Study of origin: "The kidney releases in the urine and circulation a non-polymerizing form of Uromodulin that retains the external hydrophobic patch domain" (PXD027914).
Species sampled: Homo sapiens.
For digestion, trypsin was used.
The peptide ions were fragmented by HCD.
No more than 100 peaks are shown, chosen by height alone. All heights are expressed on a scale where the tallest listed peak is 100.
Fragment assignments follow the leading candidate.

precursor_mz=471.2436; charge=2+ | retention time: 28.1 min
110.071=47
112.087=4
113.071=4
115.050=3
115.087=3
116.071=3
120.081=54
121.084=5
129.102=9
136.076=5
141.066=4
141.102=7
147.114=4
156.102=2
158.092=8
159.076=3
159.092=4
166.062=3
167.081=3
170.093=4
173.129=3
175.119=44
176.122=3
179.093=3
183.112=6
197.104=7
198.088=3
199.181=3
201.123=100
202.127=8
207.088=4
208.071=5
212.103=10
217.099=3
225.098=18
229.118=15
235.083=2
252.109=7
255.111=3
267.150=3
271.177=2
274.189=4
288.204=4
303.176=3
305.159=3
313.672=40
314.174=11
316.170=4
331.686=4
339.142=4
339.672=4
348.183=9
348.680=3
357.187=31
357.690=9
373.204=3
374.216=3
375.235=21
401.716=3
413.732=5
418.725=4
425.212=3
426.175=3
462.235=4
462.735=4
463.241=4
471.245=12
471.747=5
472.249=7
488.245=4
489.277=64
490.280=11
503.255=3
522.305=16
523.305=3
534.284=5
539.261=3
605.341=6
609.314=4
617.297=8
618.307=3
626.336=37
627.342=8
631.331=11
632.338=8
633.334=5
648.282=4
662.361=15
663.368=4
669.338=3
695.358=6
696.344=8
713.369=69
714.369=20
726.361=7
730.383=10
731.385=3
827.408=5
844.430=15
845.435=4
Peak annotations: 175.119 y1 +R, 288.204 y2 +L, 375.235 y3 +S, 489.277 y4 +N, 626.336 y5 +H, 313.672 y5++, 713.369 y6 +S, 357.187 y6++, 413.732 y7++ +L, 229.118 b2 +DL, 158.092 y1-NH3, 271.177 y2-NH3, 609.314 y5-NH3, 305.159 y5-NH3++, 695.358 y6-H2O, 696.344 y6-NH3, 348.183 y6-H2O++, 201.123 a2, 462.235 p-H2O++, 462.735 p-NH3++, 471.245 p++, 197.104 internal-SH-CO, 207.088 internal-SH-H2O, 225.098 internal-SH, 252.109 internal-HN, 339.142 internal-SHN, 426.175 internal-SHNS, 110.071 immonium H, 112.087 immonium R-NH3, 176.122 y1 isotope, 202.127 a2 isotope, 314.174 y5++ isotope, 357.690 y6++ isotope, 471.747 p++ isotope, 490.280 y4 isotope, 627.342 y5 isotope, 714.369 y6 isotope
Match: DLSHNSLR
Estimated probability: 0.99
Explained intensity: 65%; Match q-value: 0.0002; Taxon: Homo sapiens; Observed mass: 940.473 Da; Cleavage: one end was not made by the enzyme